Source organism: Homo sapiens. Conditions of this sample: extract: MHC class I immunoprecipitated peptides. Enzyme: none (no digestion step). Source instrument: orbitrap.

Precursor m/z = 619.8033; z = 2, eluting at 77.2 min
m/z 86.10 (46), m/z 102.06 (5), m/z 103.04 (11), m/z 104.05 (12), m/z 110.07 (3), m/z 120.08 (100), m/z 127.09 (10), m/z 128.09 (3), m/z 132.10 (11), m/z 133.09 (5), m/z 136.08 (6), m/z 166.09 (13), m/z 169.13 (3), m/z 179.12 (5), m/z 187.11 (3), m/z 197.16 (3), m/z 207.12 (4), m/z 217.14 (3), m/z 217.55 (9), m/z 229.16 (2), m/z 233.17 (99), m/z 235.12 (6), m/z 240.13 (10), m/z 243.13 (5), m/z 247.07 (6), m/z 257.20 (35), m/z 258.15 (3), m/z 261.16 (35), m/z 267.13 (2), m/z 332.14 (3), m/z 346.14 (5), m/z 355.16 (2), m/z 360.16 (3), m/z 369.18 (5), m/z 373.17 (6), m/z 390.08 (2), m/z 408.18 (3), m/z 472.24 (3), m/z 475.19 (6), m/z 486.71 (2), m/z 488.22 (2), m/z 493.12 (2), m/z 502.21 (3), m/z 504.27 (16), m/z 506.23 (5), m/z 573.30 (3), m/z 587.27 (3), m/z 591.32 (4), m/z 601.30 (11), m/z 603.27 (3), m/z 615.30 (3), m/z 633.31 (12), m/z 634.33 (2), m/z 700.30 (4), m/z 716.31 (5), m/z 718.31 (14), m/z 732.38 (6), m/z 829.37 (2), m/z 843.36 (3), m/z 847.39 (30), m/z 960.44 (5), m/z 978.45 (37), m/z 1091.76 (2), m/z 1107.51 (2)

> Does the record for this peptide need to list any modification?
None to report.

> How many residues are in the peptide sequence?
It contains 10 residues.

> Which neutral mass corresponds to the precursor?
M = (m/z − 1.00728) × 2 = 1237.592 Da.

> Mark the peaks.
imm L/I = 86.10 | imm E = 102.06 | imm M = 104.05 | imm F = 120.08 | y(1) = 132.10 | a(2) = 233.17 | int(EK-H2O) = 240.13 | y(2)-H2O = 243.13 | int(MD) = 247.07 | int(EK) = 258.15 | b(2) = 261.16 | int(MDV) = 346.14 | int(EKD-H2O) = 355.16 | int(LMD) = 360.16 | int(EKD) = 373.17 | int(DVEK) = 472.24 | int(MDVE) = 475.19 | int(EKDE) = 502.21 | y(4) = 504.27 | y(5)-H2O = 615.30 | y(5) = 633.31 | y(6) = 732.38 | b(9) = 1107.51

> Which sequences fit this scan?
FLMDVEKDEL
Certainty: very strong
Competing matches: none

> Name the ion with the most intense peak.
At m/z 120.08: imm F, corresponding to the immonium ion of phenylalanine.